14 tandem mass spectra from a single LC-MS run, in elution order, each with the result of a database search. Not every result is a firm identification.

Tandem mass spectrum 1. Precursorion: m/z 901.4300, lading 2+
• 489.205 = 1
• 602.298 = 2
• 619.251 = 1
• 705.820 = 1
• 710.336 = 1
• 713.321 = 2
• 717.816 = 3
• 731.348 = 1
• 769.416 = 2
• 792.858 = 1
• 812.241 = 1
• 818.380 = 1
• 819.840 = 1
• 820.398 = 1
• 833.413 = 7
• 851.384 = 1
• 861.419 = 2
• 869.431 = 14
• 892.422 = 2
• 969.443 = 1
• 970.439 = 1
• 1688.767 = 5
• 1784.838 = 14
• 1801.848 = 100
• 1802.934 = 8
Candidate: LSQC(+57.02)LETHPNLM(+15.99)TNK (prob. 0.90)
Molecular formula: C74H124N22O26S2 | Mass error: -2.4 ppm
Assigned peaks:
ion	m/z
precursor	1801.848
precursor-CH4SO^2	869.431
y7	833.413
y14	1688.767
b5	602.298
y7-CH4SO	769.416
precursor-H2O^2	892.422
b6-H2O	713.321
b8	969.443
b8 13C	970.439
b4	489.205
y13-NH3^2	792.858
b6	731.348

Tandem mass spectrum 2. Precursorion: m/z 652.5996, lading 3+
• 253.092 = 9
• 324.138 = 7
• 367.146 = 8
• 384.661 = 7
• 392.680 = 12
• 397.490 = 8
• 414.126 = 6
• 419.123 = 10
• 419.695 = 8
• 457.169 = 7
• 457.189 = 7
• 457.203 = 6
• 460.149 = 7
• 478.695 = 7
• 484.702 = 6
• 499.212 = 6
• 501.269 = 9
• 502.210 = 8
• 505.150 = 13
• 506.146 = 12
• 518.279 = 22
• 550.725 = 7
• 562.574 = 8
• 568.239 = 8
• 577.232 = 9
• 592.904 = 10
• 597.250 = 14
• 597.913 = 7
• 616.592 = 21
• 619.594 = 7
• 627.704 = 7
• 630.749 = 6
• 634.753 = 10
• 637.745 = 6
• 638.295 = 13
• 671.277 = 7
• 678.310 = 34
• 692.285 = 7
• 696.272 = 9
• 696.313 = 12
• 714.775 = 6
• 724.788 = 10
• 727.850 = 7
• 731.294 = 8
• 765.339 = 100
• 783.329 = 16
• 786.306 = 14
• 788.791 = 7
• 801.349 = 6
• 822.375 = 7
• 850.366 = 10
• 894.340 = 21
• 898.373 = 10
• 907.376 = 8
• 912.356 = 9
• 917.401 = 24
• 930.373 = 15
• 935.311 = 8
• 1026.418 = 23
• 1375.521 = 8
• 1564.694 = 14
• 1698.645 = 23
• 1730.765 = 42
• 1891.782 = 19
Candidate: GSIWHDSM(+15.99)C(+57.02)TSC(+57.02)EELK (prob. 0.99)
Molecular formula: C79H122N22O30S3 | Mass error: -4.6 ppm
Assigned peaks:
ion	m/z
y6	765.339
y5	678.310
y13	1698.645
y8	1026.418
y4	518.279
b7	783.329
b8	930.373
b6	696.313
C(+57.02)EE internal	419.123
b8-H2O	912.356
y11	1375.521
y10^2	630.749

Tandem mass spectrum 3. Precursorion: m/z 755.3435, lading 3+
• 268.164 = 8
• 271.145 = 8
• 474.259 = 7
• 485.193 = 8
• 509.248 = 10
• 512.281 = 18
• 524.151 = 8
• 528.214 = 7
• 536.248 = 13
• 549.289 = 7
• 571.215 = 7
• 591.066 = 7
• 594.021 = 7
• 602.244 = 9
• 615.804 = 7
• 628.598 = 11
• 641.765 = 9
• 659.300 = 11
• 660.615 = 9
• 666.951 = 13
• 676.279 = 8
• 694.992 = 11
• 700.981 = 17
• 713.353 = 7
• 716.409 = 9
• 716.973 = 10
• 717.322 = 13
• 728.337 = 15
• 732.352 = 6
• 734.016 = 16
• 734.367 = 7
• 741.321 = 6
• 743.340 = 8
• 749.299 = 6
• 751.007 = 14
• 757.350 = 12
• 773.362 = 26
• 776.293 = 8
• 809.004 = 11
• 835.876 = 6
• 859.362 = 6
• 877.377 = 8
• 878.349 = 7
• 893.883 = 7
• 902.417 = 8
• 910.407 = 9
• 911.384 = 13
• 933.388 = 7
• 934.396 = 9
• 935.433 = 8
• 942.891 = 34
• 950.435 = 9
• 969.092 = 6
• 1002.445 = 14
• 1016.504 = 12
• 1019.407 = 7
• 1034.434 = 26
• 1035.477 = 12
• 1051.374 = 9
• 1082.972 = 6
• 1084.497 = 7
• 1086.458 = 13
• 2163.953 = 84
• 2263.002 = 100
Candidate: VPAIMM(+15.99)NM(+15.99)DDVLQTHHDHK (prob. 0.60); or VPAIM(+15.99)MNM(+15.99)DDVLQTHHDHK (prob. 0.25); or VPAIM(+15.99)M(+15.99)NMDDVLQTHHDHK (prob. 0.05)
Localization is not certain.
Assigned peaks (best match):
ion	m/z
b7	773.362
y17^2	1034.434
b5	512.281
y17-CH4SO^2	1002.445
y4	536.248
b3	268.164
y7	902.417
y15-H2O^2	933.388
y18^2	1082.972

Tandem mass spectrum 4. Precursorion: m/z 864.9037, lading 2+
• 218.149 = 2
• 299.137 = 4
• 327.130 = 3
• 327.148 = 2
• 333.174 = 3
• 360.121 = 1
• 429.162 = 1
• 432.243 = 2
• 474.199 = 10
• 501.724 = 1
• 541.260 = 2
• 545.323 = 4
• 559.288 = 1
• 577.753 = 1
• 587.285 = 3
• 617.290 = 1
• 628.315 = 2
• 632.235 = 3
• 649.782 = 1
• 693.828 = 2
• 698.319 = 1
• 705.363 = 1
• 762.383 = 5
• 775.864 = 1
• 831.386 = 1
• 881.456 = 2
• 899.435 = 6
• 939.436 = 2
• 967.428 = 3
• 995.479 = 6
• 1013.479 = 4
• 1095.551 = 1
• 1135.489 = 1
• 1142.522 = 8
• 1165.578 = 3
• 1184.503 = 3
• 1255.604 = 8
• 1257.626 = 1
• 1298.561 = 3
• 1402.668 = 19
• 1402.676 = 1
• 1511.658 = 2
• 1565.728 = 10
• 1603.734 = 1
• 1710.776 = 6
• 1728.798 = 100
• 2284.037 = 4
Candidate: YYFIENHGC(+57.02)LVDAK (prob. 0.99)
Molecular formula: C79H113N19O23S | Mass error: -2.8 ppm
Assigned peaks:
ion	m/z
precursor	1728.798
b3	474.199
y13	1565.728
y11	1255.604
y10	1142.522
y8	899.435
y9-H2O	995.479
y7	762.383
a2	299.137
y9	1013.479
y5	545.323
b2	327.130
y3	333.174
b4	587.285
b7	967.428
y4	432.243
y11^2	628.315
y2	218.149
a7	939.436
b12	1511.658
a4	559.288
y12	1402.676
y6	705.363
b5-H2O	698.319

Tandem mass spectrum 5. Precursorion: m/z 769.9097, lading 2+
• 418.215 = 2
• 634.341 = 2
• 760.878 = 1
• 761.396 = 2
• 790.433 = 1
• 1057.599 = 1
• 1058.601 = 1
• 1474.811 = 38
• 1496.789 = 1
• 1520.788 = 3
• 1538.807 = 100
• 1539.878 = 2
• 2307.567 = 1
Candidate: FNRPFM(+15.99)VIITER (prob. 0.60)
Assigned peaks:
ion	m/z
precursor	1538.807
precursor-NH3^2	761.396
b3	418.215
y9-CH4SO 13C	1058.601
y9-CH4SO	1057.599

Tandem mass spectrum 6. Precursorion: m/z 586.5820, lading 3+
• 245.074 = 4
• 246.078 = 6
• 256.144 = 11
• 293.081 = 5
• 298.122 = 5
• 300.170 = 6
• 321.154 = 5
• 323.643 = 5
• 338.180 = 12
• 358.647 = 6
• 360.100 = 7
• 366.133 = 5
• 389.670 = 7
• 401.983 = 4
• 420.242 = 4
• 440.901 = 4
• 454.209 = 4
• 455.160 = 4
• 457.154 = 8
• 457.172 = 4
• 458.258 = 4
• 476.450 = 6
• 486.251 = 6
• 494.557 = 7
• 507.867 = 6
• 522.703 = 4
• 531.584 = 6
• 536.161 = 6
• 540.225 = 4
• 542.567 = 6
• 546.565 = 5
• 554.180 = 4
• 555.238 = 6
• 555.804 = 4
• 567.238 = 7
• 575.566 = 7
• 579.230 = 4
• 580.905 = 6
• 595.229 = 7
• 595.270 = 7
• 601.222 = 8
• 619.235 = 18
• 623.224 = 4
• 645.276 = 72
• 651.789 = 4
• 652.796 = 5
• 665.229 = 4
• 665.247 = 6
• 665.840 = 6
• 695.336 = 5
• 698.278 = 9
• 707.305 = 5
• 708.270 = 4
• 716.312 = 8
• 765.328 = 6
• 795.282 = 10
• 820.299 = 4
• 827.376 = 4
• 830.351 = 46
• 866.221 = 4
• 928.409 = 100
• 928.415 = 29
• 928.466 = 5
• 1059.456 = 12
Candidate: NPDEDKMPWC(+57.02)FYR (prob. 0.99)
Molecular formula: C78H108N20O23S2 | Mass error: -5.5 ppm
Assigned peaks:
ion	m/z
y4	645.276
b7	830.351
y6	928.415
y2	338.180
y7	1059.456
PDED internal	457.154
y10^2	716.312
DED internal	360.100
y11-NH3^2	765.328
precursor-NH3^3	580.905
y10-H2O^2	707.305
y2-NH3	321.154
b5-NH3	554.180
y9^2	651.789

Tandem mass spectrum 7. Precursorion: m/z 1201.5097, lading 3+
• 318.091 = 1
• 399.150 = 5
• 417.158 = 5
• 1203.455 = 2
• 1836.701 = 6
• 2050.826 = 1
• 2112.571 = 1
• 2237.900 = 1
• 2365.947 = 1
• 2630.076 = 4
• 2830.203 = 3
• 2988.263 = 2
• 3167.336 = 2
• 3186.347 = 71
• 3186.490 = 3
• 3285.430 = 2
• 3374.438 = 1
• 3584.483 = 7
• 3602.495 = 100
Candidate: DDSVPTGTTVTYEWTLPESHSPSSEDSNC(+57.02)M(+15.99)TR (prob. 0.90)
Molecular formula: C148H224N40O61S2 | Mass error: -0.7 ppm
Assigned peaks:
ion	m/z
precursor	3602.495
y28	3186.347
y16	1836.701
b4	417.158
b4-H2O	399.150
y22	2630.076
y24	2830.203
y29	3285.430
y26	2988.263
b3	318.091
y18	2050.826
y20	2365.947

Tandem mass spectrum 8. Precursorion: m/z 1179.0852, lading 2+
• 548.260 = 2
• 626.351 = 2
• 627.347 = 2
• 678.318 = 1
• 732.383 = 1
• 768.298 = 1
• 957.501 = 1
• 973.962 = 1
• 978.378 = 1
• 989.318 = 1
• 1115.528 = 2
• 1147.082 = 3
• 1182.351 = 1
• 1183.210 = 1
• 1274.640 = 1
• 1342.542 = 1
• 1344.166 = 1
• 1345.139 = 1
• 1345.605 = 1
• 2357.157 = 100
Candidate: LPSLTNPYAVAM(+15.99)TSYALASENK (prob. 0.90)
Molecular formula: C104H165N25O35S | Mass error: -2.6 ppm
Assigned peaks:
ion	m/z
precursor	2357.157
precursor-CH4SO^2	1147.082
y5	548.260
b6	626.351
y7	732.383
b12	1274.640
y18^2	973.962
b9	957.501

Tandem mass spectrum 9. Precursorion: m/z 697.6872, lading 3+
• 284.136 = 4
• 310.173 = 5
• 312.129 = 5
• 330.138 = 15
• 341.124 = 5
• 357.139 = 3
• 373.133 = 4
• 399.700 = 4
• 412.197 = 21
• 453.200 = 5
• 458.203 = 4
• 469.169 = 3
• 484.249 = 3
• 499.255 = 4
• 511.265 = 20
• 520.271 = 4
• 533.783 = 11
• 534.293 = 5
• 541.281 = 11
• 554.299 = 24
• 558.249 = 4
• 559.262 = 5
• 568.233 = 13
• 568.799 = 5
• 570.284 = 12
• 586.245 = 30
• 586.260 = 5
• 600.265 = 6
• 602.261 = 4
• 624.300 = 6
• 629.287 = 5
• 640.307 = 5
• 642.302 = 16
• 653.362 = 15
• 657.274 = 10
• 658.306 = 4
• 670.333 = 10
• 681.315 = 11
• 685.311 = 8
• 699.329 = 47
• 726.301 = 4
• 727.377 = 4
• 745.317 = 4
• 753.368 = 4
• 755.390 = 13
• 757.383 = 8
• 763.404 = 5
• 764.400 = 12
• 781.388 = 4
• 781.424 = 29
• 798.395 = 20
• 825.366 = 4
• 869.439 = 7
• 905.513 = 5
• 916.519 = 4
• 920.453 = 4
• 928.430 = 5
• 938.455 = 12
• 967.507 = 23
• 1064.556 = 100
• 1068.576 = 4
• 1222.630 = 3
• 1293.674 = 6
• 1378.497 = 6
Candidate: IVGGDGAEVASAPWQVMLYK (prob. 0.99)
Molecular formula: C95H147N23O28S | Mass error: -5.2 ppm
Assigned peaks:
ion	m/z
y8	1064.556
b8	699.329
y6	781.424
y4	554.299
y7	967.507
PWQ internal	412.197
PWQV internal	511.265
b9	798.395
PWQVM internal	642.302
y5	653.362
PWQVML internal	755.390
b11-H2O	938.455
y6-NH3	764.400
b7	570.284
b8-H2O	681.315
b10	869.439
y11	1293.674
y2	310.173
PW internal	284.136
DGAE internal	373.133
b6	499.255
y7^2	484.249
y10	1222.630

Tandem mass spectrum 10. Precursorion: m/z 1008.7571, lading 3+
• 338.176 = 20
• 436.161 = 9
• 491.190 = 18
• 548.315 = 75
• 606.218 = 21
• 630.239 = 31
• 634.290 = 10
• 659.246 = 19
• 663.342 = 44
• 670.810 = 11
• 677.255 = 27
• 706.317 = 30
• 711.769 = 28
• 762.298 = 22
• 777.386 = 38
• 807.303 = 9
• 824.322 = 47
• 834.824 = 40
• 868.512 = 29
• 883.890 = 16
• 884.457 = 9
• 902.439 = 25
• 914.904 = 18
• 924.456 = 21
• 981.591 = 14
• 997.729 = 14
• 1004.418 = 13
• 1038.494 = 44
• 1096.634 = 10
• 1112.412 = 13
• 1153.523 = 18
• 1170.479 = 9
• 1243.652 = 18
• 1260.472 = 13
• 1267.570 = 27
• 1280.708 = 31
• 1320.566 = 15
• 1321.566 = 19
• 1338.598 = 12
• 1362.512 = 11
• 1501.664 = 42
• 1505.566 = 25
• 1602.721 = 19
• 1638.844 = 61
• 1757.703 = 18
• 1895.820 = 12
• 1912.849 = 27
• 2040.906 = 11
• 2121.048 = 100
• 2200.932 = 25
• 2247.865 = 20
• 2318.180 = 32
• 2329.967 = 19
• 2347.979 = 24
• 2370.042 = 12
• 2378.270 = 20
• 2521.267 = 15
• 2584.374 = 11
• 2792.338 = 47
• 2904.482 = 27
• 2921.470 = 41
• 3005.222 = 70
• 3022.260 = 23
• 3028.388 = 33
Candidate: TC(+57.02)TQDAFC(+57.02)QFYTYANDNFNDPIYR (prob. 0.99)
Molecular formula: C133H182N34O44S2 | Mass error: +0.1 ppm
Assigned peaks:
ion	m/z
y4	548.315
b7	824.322
y5	663.342
y8	1038.494
y12	1501.664
y6	777.386
y10	1267.570
y15	1912.849
b6	677.255
y17	2200.932
b12-H2O	1505.566
y18	2347.979
b5	606.218
y7	924.456
y2	338.176
b18	2247.865
y13	1602.721
y11-NH3	1321.566
b6-H2O	659.246
y18-H2O	2329.967
b4	491.190
y9	1153.523
b14	1757.703
b9	1112.412
y15-NH3	1895.820
y11	1338.598
y16	2040.906
y10^2	634.290
b7-NH3	807.303
FC(+57.02)Q internal	436.161
Looks chimeric with: EVMAAGFPVPEGAGAPNM(+15.99)PSPDISPLVTVR, charge 3, m/z 1008.17; its peaks: b7 706.317, b9 902.439, y10 1096.634, y15 1638.844, y21 2121.048, y25 2521.267

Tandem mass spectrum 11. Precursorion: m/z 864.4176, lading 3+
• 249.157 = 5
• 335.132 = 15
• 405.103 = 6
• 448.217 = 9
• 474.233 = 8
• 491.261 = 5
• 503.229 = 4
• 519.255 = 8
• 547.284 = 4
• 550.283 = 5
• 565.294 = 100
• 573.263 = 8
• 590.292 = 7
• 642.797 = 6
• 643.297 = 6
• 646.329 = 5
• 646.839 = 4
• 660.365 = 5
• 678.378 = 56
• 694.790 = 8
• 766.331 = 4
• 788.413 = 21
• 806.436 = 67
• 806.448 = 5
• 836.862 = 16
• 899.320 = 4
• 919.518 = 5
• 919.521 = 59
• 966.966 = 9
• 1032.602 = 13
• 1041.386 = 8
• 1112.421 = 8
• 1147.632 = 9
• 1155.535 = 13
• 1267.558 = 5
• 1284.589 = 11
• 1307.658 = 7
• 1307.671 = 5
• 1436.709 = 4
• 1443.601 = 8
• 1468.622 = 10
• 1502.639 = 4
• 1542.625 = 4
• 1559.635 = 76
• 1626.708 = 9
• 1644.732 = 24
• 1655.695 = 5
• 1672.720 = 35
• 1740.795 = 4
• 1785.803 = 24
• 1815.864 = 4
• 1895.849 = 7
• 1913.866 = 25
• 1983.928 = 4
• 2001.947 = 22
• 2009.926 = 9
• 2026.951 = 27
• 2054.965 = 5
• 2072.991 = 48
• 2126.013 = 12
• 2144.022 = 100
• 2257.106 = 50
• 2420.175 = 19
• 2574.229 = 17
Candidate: GNYLAAADHELEC(+57.02)DILQLPYTGK (prob. 0.99)
Molecular formula: C114H175N29O38S | Mass error: -2.5 ppm
Assigned peaks:
ion	m/z
y5	565.294
y19	2144.022
b14	1559.635
y7	806.436
y8	919.521
y6	678.378
y20	2257.106
y18	2072.991
b15	1672.720
b18	2026.951
b17	1913.866
a15	1644.732
b16	1785.803
y17	2001.947
y21	2420.175
b15^2	836.862
b3	335.132
y9	1032.602
b11	1155.535
y19-H2O	2126.013
b12	1284.589
b18-NH3	2009.926
b4	448.217
y10	1147.632
b5	519.255
b6-NH3	573.263
b6	590.292
b17-H2O	1895.849
b12^2 13C	643.297
EC(+57.02)D internal	405.103
b12^2	642.797
y18-H2O	2054.965
b12-NH3	1267.558
y11	1307.671
y6-H2O	660.365
b15-NH3	1655.695
a5	491.261
b14-NH3	1542.625
y5-H2O	547.284
y17-H2O	1983.928
y15	1815.864
y12	1436.709

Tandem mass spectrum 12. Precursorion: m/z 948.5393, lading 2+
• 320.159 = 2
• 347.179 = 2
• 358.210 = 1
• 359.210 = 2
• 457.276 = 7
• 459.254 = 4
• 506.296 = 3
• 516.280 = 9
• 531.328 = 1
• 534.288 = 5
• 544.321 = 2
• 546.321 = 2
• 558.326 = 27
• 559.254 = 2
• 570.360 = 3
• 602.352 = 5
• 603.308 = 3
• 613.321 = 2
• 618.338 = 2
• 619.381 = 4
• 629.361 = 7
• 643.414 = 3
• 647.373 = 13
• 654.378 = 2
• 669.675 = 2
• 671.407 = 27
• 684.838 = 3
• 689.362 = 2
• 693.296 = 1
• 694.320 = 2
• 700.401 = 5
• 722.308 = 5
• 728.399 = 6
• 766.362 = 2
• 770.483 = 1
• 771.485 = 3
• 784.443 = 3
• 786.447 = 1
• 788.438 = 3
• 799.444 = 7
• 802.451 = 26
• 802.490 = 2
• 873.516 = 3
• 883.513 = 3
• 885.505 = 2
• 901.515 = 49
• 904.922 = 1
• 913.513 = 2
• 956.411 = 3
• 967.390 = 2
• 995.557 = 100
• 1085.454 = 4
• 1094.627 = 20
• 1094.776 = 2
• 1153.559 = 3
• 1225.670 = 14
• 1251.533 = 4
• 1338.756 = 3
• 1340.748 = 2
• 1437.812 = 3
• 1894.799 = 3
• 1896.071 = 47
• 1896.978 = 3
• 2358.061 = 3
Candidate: TPFLVLMVPVAPTNVAAR (prob. 0.90)
Molecular formula: C88H146N22O22S | Mass error: -3.3 ppm
Assigned peaks:
ion	m/z
y10	995.557
b8	901.515
precursor	1896.071
b6	671.407
b5	558.326
b7	802.451
y11	1094.627
y12	1225.670
y8	799.444
PFLV internal	457.276
y7	728.399
b4	459.254
y13	1338.756
a6	643.414
b8-H2O	883.513
PFLVL internal	570.360
y14	1437.812
b7-H2O	784.443
a8	873.516
PFL internal	358.210

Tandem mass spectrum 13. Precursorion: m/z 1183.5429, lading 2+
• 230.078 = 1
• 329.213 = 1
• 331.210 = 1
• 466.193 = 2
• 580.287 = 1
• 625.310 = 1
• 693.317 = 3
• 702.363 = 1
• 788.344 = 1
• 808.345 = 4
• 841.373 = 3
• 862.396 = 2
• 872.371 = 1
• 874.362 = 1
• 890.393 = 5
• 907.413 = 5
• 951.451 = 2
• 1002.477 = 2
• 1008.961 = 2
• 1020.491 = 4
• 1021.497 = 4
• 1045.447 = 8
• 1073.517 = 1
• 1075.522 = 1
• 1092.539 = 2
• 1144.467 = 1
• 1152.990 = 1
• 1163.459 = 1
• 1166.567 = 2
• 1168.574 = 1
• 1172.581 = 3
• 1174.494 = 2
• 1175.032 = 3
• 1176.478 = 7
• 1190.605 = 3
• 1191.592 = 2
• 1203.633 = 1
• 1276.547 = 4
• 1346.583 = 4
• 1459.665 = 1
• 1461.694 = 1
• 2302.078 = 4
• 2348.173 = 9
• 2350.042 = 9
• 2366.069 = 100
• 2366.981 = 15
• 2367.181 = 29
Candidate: TSYNLNDVLAVMGM(+15.99)TDM(+15.99)FGVR (prob. 0.95)
Molecular formula: C100H160N26O34S3 | Mass error: -1.7 ppm
Assigned peaks:
ion	m/z
precursor	2366.069
y9	1045.447
y10	1176.478
b8	907.413
b8-NH3	890.393
y12	1346.583
b7	808.345
b9 13C	1021.497
b9	1020.491
precursor-NH3^2	1175.032
b11-H2O	1172.581
y7	841.373
b11	1190.605
b6	693.317
b9-H2O	1002.477
b4	466.193
b14-CH4SO	1461.694
y3	331.210
y5	625.310
b10-H2O	1073.517
y13	1459.665

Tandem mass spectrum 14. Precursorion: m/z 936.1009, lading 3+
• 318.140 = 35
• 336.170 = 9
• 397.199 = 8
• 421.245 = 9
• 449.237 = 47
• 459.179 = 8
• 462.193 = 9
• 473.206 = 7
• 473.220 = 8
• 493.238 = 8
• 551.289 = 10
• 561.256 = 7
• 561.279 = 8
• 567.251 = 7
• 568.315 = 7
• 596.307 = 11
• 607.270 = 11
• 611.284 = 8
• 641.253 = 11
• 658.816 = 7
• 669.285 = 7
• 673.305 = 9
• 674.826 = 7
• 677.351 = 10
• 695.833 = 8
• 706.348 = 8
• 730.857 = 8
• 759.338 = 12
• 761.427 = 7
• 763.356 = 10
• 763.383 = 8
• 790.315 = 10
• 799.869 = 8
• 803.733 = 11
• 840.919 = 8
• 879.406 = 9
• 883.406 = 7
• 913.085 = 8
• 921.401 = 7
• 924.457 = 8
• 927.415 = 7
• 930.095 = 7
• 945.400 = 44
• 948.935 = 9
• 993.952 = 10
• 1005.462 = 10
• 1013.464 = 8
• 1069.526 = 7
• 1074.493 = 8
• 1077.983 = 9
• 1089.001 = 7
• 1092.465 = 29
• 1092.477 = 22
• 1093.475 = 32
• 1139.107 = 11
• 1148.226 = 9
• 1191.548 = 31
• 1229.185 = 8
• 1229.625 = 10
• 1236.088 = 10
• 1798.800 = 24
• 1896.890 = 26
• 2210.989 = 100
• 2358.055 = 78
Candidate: ATYLFGQEVDGTAYVVFGVM(+15.99)QDDHK (prob. 0.90)
Molecular formula: C126H184N30O41S | Mass error: -5.2 ppm
Assigned peaks:
ion	m/z
y20	2210.989
y21	2358.055
b4	449.237
y8	945.400
b3-H2O	318.140
y10	1191.548
y17	1896.890
y9	1092.477
b5	596.307
y22^2	1236.088
a4	421.245
y17^2	948.935
b7-H2O	763.383
y18^2	1013.464
y8^2	473.206
y8-H2O	927.415
a5	568.315
precursor-H2O^3	930.095

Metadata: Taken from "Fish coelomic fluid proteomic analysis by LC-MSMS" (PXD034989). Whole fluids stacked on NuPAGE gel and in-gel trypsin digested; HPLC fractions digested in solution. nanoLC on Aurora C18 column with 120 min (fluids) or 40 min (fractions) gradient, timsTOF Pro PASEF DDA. The peptides result from digestion with trypsin. The measurements were made on timsTOF Pro.